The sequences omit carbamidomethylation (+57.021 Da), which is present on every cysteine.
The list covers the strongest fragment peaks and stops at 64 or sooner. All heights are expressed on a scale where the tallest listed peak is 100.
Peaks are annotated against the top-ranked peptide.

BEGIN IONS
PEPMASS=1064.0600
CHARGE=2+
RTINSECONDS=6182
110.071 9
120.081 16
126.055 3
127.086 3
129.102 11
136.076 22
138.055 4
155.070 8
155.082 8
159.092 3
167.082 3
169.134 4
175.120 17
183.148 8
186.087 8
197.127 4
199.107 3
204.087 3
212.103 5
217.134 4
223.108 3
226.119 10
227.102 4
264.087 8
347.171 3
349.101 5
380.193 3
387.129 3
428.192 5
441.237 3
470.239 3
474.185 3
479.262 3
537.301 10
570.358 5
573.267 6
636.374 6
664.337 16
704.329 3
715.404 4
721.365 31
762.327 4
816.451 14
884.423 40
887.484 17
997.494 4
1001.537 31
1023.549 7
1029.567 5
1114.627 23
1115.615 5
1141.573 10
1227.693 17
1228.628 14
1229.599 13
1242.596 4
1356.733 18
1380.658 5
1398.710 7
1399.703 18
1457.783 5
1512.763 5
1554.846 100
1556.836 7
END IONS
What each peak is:
175.120 → y1+
715.404 → y6+
816.451 → y7+
887.484 → y8+
1001.537 → y9+
1114.627 → y10+
1227.693 → y11+
1356.733 → y12+
1457.783 → y13+
1554.846 → y14+
573.267 → b6+
129.102 → a2+
127.086 → internal GP-CO
155.082 → internal GP
186.087 → internal NA
199.107 → internal PT
120.081 → imm(F)
Putative IDs:
1. VGDGPFPTELLNATGELLQR	0.99
Calculated mass: 2126.1008 Da | Mass error: +2.2 ppm | Share of listed intensity explained: 46% | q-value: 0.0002 | From protein: Adenylosuccinate synthetase (409299, A0A7M7R600) | Organism: Apis mellifera | Neutral mass: 2126.105 Da | Residues the ladder does not order: V1-F6, G15-Q19

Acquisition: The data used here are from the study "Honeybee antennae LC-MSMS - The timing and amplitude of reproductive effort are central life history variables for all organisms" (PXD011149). In terms of species, the sample is from Apis mellifera. The proteins were cleaved with trypsin. MS instrument: Q Exactive.